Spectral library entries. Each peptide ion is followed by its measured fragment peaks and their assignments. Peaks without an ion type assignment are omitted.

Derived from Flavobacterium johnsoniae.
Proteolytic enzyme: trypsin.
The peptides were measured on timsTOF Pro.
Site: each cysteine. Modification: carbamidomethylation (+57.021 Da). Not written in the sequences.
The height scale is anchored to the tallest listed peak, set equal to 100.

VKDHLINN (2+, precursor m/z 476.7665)
480.258 44 b(4)+
494.274 25 int. KDHL
565.346 42 a(5)+
593.334 64 b(5)+
678.428 60 a(6)+
688.412 10 b(6)-H2O+
706.424 100 b(6)+
836.429 33 y(7)-NH3+
853.453 46 y(7)+
How sure: near certain

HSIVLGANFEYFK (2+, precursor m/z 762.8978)
225.098 2 b(2)+
294.180 2 y(2)+
300.190 1 int. SIV
310.187 2 a(3)+
320.174 4 b(3)-H2O+
338.183 4 b(3)+
409.255 1 a(4)+
437.252 7 b(4)+
440.183 1 int. FEY
457.247 6 y(3)+
522.344 2 a(5)+
532.318 2 b(5)-H2O+
550.336 7 b(5)+
607.358 2 b(6)+
616.305 1 b(11)++
694.370 1 y(12)++
715.345 1 y(5)-H2O+
792.434 2 b(8)+
847.402 1 y(6)+
918.438 1 y(7)+
939.502 2 b(9)+
975.465 8 y(8)+
1068.551 5 b(10)+
1088.547 6 y(9)+
1187.617 6 y(10)+
1231.614 4 b(11)+
1524.786 100 p+
How sure: near certain